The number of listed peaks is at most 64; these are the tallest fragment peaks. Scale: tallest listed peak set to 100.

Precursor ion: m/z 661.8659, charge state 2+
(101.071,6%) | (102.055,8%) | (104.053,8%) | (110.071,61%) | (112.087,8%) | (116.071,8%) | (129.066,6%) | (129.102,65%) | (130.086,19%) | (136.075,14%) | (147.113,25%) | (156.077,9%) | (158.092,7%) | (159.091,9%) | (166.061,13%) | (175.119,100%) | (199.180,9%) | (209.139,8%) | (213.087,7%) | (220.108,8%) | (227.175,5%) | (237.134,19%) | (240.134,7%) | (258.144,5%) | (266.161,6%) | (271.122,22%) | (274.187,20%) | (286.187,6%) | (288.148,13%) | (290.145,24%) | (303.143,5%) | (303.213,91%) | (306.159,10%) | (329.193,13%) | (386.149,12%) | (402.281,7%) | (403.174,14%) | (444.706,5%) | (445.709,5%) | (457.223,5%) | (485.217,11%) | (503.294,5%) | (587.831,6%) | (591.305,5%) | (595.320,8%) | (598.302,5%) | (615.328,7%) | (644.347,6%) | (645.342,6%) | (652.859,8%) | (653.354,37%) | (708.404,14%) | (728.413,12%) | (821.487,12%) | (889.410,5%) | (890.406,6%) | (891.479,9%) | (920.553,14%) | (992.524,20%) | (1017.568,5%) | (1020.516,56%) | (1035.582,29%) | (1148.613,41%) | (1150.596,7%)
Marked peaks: 175.119 is y1+ +R, 303.213 is y2+ +K, 595.320 is y4+ +YE, 708.404 is y5+ +L, 821.487 is y6+ +I, 920.553 is y7+ +V, 1035.582 is y8+ +D, 288.148 is b2+ +MR, 403.174 is b3+ +D, 615.328 is b5+ +VI, 728.413 is b6+ +L, 891.479 is b7+ +Y, 1020.516 is b8+ +E, 1148.613 is b9+ +K, 158.092 is y1-NH3+, 286.187 is y2-NH3+, 1017.568 is y8-H2O+, 587.831 is y9-NH3++, 271.122 is b2-NH3+, 386.149 is b3-NH3+, 485.217 is b4-NH3+, 598.302 is b5-NH3+, 992.524 is a8+, 652.859 is prec-H2O++, 653.354 is prec-NH3++, 199.180 is internal IL-CO, 227.175 is internal IL, 240.134 is internal EK-H2O, 258.144 is internal EK, 102.055 is imm(E), 104.053 is imm(M), 112.087 is imm(R-NH3), 136.075 is imm(Y)
Call: MRDVILYEKR, confident, 99%
Calculated monoisotopic mass: 1321.7176 Da
Backbone bonds with an ion: 8 of 9
Precursor neutral mass: 1321.717 Da
Order not shown by the fragments: M1-R2

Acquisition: The proteins underwent trypsin digestion. Mass spectrometer: Q Exactive HF-X.